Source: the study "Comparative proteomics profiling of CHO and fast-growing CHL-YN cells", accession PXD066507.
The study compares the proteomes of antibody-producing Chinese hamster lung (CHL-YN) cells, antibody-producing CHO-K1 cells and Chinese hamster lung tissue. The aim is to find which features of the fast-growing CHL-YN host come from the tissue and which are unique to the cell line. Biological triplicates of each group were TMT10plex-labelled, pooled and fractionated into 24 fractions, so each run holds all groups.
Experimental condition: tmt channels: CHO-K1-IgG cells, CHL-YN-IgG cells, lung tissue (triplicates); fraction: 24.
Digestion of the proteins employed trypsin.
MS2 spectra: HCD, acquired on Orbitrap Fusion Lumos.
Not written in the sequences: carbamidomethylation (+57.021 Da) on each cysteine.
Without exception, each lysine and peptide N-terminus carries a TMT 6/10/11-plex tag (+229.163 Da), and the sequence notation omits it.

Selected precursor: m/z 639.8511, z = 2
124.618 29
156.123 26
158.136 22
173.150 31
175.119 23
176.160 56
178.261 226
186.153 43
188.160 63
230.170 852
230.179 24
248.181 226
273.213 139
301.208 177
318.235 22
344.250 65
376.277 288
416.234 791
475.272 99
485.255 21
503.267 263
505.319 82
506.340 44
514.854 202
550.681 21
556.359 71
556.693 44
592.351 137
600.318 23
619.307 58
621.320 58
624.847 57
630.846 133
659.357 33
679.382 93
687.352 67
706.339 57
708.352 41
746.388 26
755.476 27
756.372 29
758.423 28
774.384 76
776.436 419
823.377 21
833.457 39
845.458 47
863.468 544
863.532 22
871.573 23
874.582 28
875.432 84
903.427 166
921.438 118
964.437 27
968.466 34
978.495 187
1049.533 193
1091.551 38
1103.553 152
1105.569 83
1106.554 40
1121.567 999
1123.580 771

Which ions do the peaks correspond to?
intact tag 230.170 | a1 273.213 | b1 301.208 | y1 376.277 | b2 416.234 | a3 475.272 | b3-H2O 485.255 | b3 503.267 | y2 505.319 | y3 592.351 | b4 600.318 | precursor-H2O^2+ 630.846 | a5 659.357 | y4 679.382 | b5 687.352 | a6 746.388 | b6-H2O 756.372 | y5-H2O 758.423 | b6 774.384 | y5 776.436 | y6-H2O 845.458 | y6 863.468 | a7 875.432 | b7 903.427 | y7 978.495

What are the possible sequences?
ADSPSSEK
Estimated confidence: almost certain
Alternative assignments: none

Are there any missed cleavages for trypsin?
None.

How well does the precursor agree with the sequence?
Error in ppm: +0.6 (calculated m/z 639.8507).

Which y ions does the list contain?
y1, y2, y3, y4, y5, y6 and y7.

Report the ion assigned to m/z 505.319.
The m/z 505.319 peak is y2, meaning the last 2 residues (EK), charge 1+.